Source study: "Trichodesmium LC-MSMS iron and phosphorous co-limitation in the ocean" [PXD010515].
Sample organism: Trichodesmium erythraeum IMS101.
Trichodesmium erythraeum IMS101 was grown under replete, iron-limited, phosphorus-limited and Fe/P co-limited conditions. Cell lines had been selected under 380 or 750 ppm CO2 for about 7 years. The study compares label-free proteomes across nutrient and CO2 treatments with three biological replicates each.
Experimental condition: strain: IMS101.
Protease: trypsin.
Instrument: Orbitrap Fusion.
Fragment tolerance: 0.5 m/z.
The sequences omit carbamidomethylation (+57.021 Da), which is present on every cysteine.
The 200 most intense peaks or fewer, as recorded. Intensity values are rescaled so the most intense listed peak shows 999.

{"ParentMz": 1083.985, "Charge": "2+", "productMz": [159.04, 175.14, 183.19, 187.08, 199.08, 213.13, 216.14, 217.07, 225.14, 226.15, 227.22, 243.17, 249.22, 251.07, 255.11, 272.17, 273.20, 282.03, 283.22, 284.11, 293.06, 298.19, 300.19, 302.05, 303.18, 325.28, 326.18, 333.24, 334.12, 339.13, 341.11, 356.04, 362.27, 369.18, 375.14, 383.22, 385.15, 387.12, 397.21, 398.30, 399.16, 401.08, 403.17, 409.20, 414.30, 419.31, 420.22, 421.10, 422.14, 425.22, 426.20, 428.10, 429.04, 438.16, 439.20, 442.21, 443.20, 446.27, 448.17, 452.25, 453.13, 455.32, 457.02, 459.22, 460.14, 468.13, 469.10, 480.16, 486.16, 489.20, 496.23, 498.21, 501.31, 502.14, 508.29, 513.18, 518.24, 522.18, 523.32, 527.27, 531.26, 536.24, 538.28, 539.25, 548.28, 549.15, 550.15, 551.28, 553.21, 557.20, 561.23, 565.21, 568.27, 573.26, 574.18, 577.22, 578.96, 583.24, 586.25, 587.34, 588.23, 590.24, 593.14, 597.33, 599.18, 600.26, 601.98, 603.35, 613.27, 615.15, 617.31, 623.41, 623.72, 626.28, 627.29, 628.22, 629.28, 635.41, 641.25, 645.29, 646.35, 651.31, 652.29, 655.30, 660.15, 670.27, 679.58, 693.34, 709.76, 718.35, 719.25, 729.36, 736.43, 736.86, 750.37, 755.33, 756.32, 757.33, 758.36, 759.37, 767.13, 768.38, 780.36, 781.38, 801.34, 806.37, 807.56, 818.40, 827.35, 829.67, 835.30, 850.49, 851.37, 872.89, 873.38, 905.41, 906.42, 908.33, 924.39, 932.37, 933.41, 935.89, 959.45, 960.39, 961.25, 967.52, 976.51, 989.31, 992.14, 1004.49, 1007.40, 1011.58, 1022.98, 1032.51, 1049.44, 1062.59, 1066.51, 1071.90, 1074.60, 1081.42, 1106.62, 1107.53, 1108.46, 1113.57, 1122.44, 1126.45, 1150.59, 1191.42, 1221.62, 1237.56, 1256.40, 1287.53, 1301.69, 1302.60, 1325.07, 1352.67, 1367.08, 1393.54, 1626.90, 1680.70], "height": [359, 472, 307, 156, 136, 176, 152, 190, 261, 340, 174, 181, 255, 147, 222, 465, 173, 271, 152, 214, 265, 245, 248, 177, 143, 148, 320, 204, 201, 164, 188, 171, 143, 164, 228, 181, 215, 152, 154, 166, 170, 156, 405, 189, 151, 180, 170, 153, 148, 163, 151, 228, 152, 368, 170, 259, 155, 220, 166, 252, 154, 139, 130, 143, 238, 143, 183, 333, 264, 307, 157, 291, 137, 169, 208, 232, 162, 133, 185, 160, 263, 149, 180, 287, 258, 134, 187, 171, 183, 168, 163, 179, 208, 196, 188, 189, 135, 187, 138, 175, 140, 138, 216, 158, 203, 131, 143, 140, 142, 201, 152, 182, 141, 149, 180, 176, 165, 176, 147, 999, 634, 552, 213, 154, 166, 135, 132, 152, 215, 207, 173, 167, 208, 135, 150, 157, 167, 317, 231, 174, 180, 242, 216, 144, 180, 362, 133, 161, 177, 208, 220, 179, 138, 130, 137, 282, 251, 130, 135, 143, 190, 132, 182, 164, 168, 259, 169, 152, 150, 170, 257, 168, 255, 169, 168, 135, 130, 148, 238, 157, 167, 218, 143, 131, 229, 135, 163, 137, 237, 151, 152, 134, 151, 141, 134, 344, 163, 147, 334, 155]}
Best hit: DEGWLSEEDFSNIPEFPR
Match confidence: 99%
PTMs: none | Explained intensity: 12% | Backbone bonds with an ion: 9 of 17 | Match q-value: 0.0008
Peak labels:
y1+ +R 175.14
y2+ +P 272.17
y3+ +F 419.31
y4+ +E 548.28
y5+ +P 645.29
y8+ +SNI 959.45
y9+ +F 1106.62
y10+ +D 1221.62
b3+ +DEG 302.05
b3-H2O+ 284.11
b5-H2O+ 583.24
b6-H2O+ 670.27
a2+ 217.07
a4+ 460.14
a5+ 573.26
immonium W 159.04